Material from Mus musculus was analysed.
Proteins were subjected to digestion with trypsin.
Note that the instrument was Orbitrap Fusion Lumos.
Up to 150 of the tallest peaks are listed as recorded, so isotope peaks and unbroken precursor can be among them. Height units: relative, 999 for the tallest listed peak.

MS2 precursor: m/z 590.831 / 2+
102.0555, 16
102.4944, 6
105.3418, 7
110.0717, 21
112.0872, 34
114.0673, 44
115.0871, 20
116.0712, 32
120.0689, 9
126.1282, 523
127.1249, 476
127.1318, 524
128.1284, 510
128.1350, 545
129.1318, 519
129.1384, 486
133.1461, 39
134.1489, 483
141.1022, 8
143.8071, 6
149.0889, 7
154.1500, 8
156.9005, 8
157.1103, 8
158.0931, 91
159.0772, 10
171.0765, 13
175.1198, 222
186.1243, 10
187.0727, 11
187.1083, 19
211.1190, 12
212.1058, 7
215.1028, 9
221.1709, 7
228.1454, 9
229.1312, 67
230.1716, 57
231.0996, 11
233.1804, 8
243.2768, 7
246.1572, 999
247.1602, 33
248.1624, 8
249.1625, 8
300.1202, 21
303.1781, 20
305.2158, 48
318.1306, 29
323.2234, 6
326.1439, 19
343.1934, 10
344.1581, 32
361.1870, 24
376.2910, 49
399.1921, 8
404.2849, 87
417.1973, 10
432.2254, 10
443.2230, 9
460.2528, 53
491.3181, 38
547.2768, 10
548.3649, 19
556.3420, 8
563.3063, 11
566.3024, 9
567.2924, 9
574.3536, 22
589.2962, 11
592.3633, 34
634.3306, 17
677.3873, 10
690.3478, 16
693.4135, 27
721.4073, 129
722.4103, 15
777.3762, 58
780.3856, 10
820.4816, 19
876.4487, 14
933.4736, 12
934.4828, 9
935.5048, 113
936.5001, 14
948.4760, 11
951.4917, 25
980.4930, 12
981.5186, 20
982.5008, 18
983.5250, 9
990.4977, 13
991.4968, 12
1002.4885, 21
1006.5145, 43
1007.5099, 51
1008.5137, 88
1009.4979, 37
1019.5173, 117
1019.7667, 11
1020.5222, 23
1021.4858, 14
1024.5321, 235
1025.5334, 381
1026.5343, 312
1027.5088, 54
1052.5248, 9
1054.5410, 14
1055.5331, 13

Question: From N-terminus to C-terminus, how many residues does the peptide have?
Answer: 8 residues in total.

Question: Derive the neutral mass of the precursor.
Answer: The value is 1179.647 Da, the product of (m/z − 1.00728) and 2.

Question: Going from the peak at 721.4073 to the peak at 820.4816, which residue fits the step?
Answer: Delta = 99.0743; match: valine (V) (residue mass 99.0684).

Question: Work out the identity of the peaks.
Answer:
E immonium: 102.0555
R-NH3 immonium: 112.0872
tag reporter: 126.1282
tag reporter: 127.1249
tag reporter: 127.1318
tag reporter: 128.1284
tag reporter: 128.1350
tag reporter: 129.1318
tag reporter: 129.1384
tag reporter: 133.1461
tag reporter: 134.1489
y1-H2O: 157.1103
y1-NH3: 158.0931
int DA-CO: 159.0772
y1: 175.1198
int DA: 187.0727
int VD-CO: 187.1083
int VD: 215.1028
y2-H2O: 228.1454
y2-NH3: 229.1312
int TE: 231.0996
y2: 246.1572
y2 M+1: 247.1602
y2 M+2: 248.1624
int STE-H2O: 300.1202
tag ion: 305.2158
int STE: 318.1306
y3-NH3: 344.1581
y3: 361.1870
a1: 376.2910
b1: 404.2849
int STEV: 417.1973
y4-NH3: 443.2230
y4: 460.2528
b2: 491.3181
b3-H2O: 574.3536
y6: 690.3478
a4: 693.4135
b4: 721.4073
b4 M+1: 722.4103
y7: 777.3762
b5: 820.4816
b6: 935.5048
b6 M+1: 936.5001

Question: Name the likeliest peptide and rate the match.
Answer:
  [TMTpro]-VSTEVDAR (99%)